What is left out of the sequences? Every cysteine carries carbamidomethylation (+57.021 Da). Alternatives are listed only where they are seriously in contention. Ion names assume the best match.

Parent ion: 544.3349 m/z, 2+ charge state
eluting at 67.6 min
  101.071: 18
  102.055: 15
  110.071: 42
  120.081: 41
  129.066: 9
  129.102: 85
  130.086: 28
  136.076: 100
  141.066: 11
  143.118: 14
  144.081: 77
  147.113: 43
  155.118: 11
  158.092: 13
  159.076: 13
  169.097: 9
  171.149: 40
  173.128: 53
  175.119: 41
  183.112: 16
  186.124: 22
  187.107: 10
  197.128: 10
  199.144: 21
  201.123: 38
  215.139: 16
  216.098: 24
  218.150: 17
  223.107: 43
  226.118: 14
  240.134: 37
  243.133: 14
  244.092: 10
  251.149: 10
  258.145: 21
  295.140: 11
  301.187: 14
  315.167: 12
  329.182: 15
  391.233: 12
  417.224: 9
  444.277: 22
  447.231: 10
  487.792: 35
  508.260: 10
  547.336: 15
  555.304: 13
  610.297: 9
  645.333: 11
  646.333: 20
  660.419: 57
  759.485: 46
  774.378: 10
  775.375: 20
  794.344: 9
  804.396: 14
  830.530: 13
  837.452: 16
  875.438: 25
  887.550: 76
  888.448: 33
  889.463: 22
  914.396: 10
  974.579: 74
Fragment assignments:
120.081 immonium F
129.102 y1-H2O
130.086 y1-NH3
147.113 y1
173.128 a2
183.112 b2-H2O
201.123 b2
216.098 internal SGA
240.134 b3-H2O
258.145 b3
301.187 a4
315.167 internal SGAV
329.182 b4
391.233 y3
444.277 y8(2+)
487.792 y9(2+)
547.336 y4
660.419 y5
759.485 y6
830.530 y7
887.550 y8
974.579 y9
Plausible peptides:
1) LSGAVIRPFK - firm, 99%
Formula: C51H86N14O12 | Calculated mass: 1086.6550 Da | Intensity explained: 48% | Organism: Mus musculus | Stretches of unproven order: P8-F9

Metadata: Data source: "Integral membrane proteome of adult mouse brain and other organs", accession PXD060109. The biological source of the sample is Mus musculus. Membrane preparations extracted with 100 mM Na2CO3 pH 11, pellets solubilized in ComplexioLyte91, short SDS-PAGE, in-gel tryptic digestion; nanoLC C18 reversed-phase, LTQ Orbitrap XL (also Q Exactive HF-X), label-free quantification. Sample details: genotype: wild type; material: bladder; extract: integral membrane fraction (carbonate-extracted); time: adult. Protein cleavage by trypsin.